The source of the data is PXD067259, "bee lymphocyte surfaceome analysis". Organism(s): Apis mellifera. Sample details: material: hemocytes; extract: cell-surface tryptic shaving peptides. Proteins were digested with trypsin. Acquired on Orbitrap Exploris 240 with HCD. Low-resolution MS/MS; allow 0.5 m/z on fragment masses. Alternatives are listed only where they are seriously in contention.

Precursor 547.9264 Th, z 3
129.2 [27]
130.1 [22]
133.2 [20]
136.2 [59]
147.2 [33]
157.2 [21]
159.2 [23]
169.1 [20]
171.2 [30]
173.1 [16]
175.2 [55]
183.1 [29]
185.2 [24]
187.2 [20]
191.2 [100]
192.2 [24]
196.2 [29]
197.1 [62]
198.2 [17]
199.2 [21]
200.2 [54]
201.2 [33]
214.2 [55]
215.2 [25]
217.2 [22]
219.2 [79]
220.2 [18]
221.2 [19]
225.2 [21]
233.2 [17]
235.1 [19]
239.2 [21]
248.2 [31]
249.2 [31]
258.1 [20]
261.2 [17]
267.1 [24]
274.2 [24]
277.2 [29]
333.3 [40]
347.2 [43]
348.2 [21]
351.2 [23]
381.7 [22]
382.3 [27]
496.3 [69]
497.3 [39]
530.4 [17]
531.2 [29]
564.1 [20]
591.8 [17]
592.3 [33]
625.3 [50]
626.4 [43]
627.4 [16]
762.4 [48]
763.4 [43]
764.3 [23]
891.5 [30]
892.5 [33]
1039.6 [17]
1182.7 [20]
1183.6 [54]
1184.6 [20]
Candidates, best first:
- FAQIGSFEHEYGTR: 99%
Modified residues: none
Calculated monoisotopic mass: 1640.7583 Da
Error: -0.6 ppm
Protein match: Hrp65 protein isoform X1 (726178, A0A7M7M5V9)
Species: Apis mellifera
Precursor neutral mass: 1640.757 Da
Residues the ladder does not order: F1-A2, G5-F7, G12-T13
Peak labels: 175.2 -> y1, 333.3 -> y3, 496.3 -> y4, 625.3 -> y5, 762.4 -> y6, 891.5 -> y7, 1182.7 -> y10, 591.8 -> y10 2+, 219.2 -> b2, 347.2 -> b3, 157.2 -> y1-H2O, 258.1 -> y2-H2O, 191.2 -> a2, 136.2 -> imm(Y)